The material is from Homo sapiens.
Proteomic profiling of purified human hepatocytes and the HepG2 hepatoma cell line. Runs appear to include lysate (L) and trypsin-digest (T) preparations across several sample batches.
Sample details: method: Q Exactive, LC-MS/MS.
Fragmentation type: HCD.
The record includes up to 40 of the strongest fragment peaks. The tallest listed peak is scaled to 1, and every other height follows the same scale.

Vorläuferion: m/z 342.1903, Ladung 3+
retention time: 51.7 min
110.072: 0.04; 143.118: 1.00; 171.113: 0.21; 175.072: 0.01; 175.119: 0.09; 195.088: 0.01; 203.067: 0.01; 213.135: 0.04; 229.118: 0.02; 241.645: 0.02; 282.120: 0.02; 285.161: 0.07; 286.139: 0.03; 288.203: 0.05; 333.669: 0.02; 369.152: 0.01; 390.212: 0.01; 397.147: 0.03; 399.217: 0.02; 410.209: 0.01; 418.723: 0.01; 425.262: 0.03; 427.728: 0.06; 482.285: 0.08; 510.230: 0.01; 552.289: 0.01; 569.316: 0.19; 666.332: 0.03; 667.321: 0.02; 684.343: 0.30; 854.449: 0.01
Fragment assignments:
y1 175.119
y2 288.203
y3 425.262
y3^2 213.135
y4 482.285
y4^2 241.645
y5 569.316
y5^2 285.161
y6 684.343
y7^2 399.217
y8 854.449
y8^2 427.728
b2 171.113
y5-NH3 552.289
y6-H2O 666.332
y6-NH3 667.321
y6-H2O^2 333.669
y7-H2O^2 390.212
y8-H2O^2 418.723
a2 143.118
DS-CO internal 175.072
GH internal 195.088
DS internal 203.067
LD internal 229.118
SGH internal 282.120
GLD internal 286.139
DSGH internal 397.147
Imm-H 110.072
Proposed sequence: AVGLDSGHIR, secure, 99%
Modifications: none; Chemical formula: C43H73N15O14; Precursor mass error: +2.9 ppm; Explained intensity: 99%; Bonds covered: 8 of 9; Organism: Homo sapiens; Measured neutral mass: 1023.549 Da